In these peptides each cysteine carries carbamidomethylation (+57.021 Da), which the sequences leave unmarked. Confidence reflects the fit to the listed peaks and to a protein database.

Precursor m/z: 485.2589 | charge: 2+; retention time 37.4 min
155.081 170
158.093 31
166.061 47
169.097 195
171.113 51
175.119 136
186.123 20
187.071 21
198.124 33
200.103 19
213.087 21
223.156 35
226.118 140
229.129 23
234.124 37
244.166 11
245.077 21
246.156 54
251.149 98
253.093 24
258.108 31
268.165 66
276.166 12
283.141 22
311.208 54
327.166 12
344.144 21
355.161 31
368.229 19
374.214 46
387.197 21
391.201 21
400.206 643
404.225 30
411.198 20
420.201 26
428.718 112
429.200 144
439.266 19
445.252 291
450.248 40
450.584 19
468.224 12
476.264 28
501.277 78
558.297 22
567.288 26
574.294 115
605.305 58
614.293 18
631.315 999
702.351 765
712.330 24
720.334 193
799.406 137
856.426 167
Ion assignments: 175.12: y(1), 246.16: y(2), 374.21: y(3), 445.25: y(4), 574.29: y(5), 631.32: y(6), 702.35: y(7), 799.41: y(8), 400.21: y(8)++, 856.43: y(9), 428.72: y(9)++, 171.11: b(2), 268.17: b(3), 158.09: y(1)-NH3, 229.13: y(2)-NH3, 614.29: y(6)-NH3, 391.20: y(8)-H2O++, 420.20: y(9)-NH3++, 155.08: int GP, 169.10: int PA, 187.07: int GE, 200.10: int AQ, 226.12: int GPA, 258.11: int AGE, 283.14: int GPAG, 355.16: int PAGE
Best match: LGPAGEAQAR (confidence 99%)
Mods: none; Theoretical neutral mass: 968.5039 Da; Mass error: -0.7 ppm; Explained intensity: 78%; From protein: PIN domain-containing protein (SPO2519, Q5LQH1); Organism: Ruegeria pomeroyi; Measured neutral mass: 968.503 Da

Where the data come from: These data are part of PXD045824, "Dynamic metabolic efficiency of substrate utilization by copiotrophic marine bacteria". The study's record names Alteromonas macleodii and Ruegeria pomeroyi DSS-3. The proteins were cleaved with trypsin. Mass spectrometer used: Orbitrap Fusion.